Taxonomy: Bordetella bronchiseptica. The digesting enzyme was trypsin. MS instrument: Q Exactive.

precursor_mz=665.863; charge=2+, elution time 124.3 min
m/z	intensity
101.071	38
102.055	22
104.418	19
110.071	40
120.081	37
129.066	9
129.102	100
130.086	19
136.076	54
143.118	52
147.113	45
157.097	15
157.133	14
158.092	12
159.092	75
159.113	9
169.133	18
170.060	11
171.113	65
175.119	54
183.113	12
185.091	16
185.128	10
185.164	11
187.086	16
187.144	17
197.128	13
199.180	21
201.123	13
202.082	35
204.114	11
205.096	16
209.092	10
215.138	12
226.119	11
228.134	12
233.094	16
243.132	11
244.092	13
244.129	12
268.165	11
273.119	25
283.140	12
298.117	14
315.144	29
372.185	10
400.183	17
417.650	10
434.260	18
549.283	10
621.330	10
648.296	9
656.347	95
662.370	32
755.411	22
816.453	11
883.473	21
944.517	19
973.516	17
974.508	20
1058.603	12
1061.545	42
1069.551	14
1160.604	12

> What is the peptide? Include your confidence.
VAVGDQVLDTSVK, very high, 99%

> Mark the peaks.
101.07  Q immonium
129.10  y1-H2O
130.09  y1-NH3
143.12  a2
147.11  y1
171.11  b2
434.26  y4
549.28  y5
662.37  y6
1061.55  y10
1160.60  y11
Likely interfering peptide: EMWQVPNAQAR/2 at m/z 665.32, with y1 175.12, y6 656.35, y7 755.41, y8 883.47, y9 1069.55